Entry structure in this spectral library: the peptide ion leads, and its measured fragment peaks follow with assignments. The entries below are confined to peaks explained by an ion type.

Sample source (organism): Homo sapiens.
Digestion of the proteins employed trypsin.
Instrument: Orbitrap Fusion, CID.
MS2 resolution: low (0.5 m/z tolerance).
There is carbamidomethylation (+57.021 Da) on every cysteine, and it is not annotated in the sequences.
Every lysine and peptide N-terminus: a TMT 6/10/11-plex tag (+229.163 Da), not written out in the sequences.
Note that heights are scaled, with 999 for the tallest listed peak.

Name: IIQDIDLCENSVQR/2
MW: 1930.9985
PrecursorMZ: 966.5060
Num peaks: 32
342.96 127 b1
456.02 140 b2
583.98 107 b3
602.94 182 y5
699.02 756 b4
699.96 251 b4 isotope
812.01 169 b5
813.04 72 b5 isotope
891.96 173 y7
892.99 89 y7 isotope
927.11 999 b6
928.13 468 b6 isotope
957.06 119 p-H2O++
1005.06 857 y8
1006.06 506 y8 isotope
1040.22 148 b7
1120.13 183 y9
1121.09 135 y9 isotope
1200.24 70 b8
1233.22 624 y10
1234.23 467 y10 isotope
1329.30 183 b9
1330.34 95 b9 isotope
1348.27 188 y11
1349.32 177 y11 isotope
1459.29 101 y12-NH3
1460.34 93 y12-NH3 isotope
1476.36 176 y12
1477.29 130 y12 isotope
1589.49 327 y13
1590.45 260 y13 isotope
1757.56 71 b13
Confidence: near certain, 99%

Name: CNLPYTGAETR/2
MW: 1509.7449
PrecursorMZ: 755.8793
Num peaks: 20
275.92 160 y2
389.86 140 b1
503.77 240 b2
504.87 96 b2 isotope
532.88 90 y5
588.88 270 a3
616.87 832 b3
617.90 178 b3 isotope
633.88 88 y6
877.01 219 b5
894.00 999 y8
895.08 401 y8 isotope
978.07 146 b6
1106.15 174 b8
1107.11 103 b8 isotope
1121.12 264 y10
1122.12 92 y10 isotope
1235.21 649 b9
1236.21 307 b9 isotope
1336.21 86 b10
Confidence: near certain, 99%